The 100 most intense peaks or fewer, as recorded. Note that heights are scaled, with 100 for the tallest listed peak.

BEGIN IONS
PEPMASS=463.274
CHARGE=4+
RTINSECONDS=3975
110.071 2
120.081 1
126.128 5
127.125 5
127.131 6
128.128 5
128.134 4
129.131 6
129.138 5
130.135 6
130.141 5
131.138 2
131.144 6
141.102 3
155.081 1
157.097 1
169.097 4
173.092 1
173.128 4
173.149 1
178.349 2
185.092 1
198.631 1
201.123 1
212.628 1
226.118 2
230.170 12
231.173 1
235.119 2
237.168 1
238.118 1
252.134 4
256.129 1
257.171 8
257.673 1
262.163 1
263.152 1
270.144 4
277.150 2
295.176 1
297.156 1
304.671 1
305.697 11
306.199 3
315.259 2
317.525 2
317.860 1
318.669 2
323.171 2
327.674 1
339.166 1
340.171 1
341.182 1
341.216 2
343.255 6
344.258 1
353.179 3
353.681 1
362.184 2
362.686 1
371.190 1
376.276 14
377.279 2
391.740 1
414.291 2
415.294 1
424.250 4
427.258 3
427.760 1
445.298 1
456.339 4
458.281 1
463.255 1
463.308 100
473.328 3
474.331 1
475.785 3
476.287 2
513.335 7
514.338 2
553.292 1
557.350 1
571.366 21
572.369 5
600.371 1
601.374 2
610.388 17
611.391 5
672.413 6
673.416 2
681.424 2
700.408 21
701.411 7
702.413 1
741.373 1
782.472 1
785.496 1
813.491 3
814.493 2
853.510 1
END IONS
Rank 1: (tmt)-LLDELSPATAPHK(tmt)
Match probability: 99%
Formula: C78[13C]8H142N18[15N]2O24
Intensity explained: 64%
Source protein: Ferrochelatase, mitochondrial (Fech, P22315)
Location: 145-157
Taxon: Mus musculus
Precursor neutral mass: 1849.067 Da
Residues whose order the peaks leave open: none
Peak identities: 376.276 = y1; 513.335 = y2; 257.171 = y2 2+; 610.388 = y3; 305.697 = y3 2+; 681.424 = y4; 341.216 = y4 2+; 782.472 = y5; 391.740 = y5 2+; 853.510 = y6; 427.258 = y6 2+; 475.785 = y7 2+; 317.525 = y7 3+; 343.255 = b1; 456.339 = b2; 571.366 = b3; 700.408 = b4; 813.491 = b5; 315.259 = a1; 672.413 = a4; 785.496 = a5; 141.102 = internal PA-CO; 155.081 = internal AT-H2O; 157.097 = internal SP-CO; 169.097 = internal PA; 173.092 = internal AT; 173.128 = internal LS-CO; 185.092 = internal SP; 201.123 = internal LS; 235.119 = internal PH; 238.118 = internal SPA-H2O; 252.134 = internal PAT-H2O; 256.129 = internal SPA; 270.144 = internal PAT; 341.182 = internal PATA; 110.071 = imm H; 230.170 = whole tag; 126.128 = reporter ion; 127.125 = reporter ion; 127.131 = reporter ion; 128.128 = reporter ion; 128.134 = reporter ion; 129.131 = reporter ion; 129.138 = reporter ion; 130.135 = reporter ion; 130.141 = reporter ion; 131.138 = reporter ion; 131.144 = reporter ion; 231.173 = whole tag M+1; 257.673 = y2 2+ M+1; 306.199 = y3 2+ M+1; 317.860 = y7 3+ M+1; 344.258 = b1 M+1; 377.279 = y1 M+1; 427.760 = y6 2+ M+1; 476.287 = y7 2+ M+1; 514.338 = y2 M+1; 572.369 = b3 M+1; 611.391 = y3 M+1; 673.416 = a4 M+1; 701.411 = b4 M+1; 702.413 = b4 M+2; 814.493 = b5 M+1

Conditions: Organisms in this study: Homo sapiens and Mus musculus. Sample conditions: material: patient-derived xenograft tumor; clinical group: ER-positive breast cancer; fraction: 05. Digestion: trypsin. MS2 spectra: HCD, acquired on LTQ Orbitrap.